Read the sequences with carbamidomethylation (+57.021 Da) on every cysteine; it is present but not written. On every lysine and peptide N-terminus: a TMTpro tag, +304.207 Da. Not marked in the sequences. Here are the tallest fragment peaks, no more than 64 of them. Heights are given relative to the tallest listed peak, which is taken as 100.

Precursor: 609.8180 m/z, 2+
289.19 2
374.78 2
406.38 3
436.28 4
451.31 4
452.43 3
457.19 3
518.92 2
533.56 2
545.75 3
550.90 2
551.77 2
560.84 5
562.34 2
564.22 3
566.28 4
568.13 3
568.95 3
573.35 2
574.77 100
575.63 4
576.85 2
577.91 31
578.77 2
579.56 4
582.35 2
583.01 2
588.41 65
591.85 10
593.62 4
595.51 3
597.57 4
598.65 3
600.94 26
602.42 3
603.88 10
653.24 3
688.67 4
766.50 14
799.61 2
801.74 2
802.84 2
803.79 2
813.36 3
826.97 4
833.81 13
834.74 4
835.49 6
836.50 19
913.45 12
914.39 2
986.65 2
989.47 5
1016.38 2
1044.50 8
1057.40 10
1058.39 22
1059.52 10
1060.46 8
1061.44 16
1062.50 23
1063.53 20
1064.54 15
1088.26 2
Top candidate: TCSLFMR
Assignment confidence: 0.90
PTMs: only the fixed ones
Formula: C46[13C]7H88N12[15N]2O14S2
Calculated monoisotopic mass: 1217.6221 Da
Share of listed intensity explained: 13%
Source protein: Serrate RNA effector molecule homolog (SRRT, Q9BXP5)
Position in protein: 420-426
Residues the ladder does not order: C2-L4
Peak identities: [(813.36, "y6"), (406.38, "b1"), (766.50, "b4"), (913.45, "b5"), (1044.50, "b6"), (289.19, "y2-17"), (436.28, "y3-17"), (600.94, "precursor-18^2+"), (914.39, "b5 isotope")]

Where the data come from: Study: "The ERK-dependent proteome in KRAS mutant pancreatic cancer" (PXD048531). Sample species: Homo sapiens. Sample conditions: material: cultured cells; health: pancreatic ductal adenocarcinoma (KRAS mutant); extract: total peptides (global proteome); multiplexed conditions: SCH772984 1 uM vs vehicle (DMSO), 1 h and 24 h; fraction: 15. The enzyme used for digestion was trypsin. Acquisition: CID on Orbitrap Fusion Lumos. Low-resolution MS/MS; allow 0.5 m/z on fragment masses.